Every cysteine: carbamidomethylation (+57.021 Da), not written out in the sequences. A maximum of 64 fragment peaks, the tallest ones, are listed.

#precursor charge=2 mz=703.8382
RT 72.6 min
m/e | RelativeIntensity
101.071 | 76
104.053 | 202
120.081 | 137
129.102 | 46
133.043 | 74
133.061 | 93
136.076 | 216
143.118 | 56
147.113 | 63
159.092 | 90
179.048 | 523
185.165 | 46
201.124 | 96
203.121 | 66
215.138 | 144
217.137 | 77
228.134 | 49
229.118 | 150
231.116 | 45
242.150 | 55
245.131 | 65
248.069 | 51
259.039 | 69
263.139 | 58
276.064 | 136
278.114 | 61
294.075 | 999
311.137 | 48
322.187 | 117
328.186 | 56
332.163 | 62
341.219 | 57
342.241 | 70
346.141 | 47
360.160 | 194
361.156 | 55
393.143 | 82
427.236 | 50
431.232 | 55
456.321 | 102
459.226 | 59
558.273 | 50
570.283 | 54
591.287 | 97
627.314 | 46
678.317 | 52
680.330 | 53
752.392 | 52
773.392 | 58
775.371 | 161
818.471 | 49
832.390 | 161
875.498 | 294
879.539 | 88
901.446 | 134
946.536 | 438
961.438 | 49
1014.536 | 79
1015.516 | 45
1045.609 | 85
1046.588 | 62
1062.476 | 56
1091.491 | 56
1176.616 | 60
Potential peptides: {"MLSLAEQQLVDC": "almost certain"}
Modified residues: only the fixed ones; Chemical formula: C58H99N15O21S2; Theoretical neutral mass: 1405.6581 Da; Error: +2.6 ppm; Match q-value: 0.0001; Protein: Pro-cathepsin H (CTSH, P09668); Protein's organism: Homo sapiens; Specificity: one end was not made by the enzyme; Order taken from the database: M1-L2, L4-Q7
Fragment assignments: 101.07: imm Q; 104.05: imm M; 133.04: imm C(cam); 179.05: y1; 217.14: a2; 245.13: b2; 276.06: y2-18; 294.08: y2; 328.19: internal-LVD; 332.16: b3; 341.22: internal-QLV; 393.14: y3; 427.24: b4-18; 627.31: b6-18; 773.39: b7; 901.45: b8; 1014.54: b9

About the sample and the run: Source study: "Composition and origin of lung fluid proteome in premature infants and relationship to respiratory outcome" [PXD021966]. Sample from Homo sapiens. Global proteomics of tracheal aspirate and plasma from intubated extremely premature infants with lung injury, to find the composition and origin of lung fluid proteins and candidate biomarkers of later respiratory outcome. This deposit contains tracheal aspirate and plasma runs from different infants. Sample details: material: tracheal aspirate; clinical group: intubated premature infant with lung injury. Protease used: trypsin. Note that the data were acquired on Q Exactive with HCD fragmentation.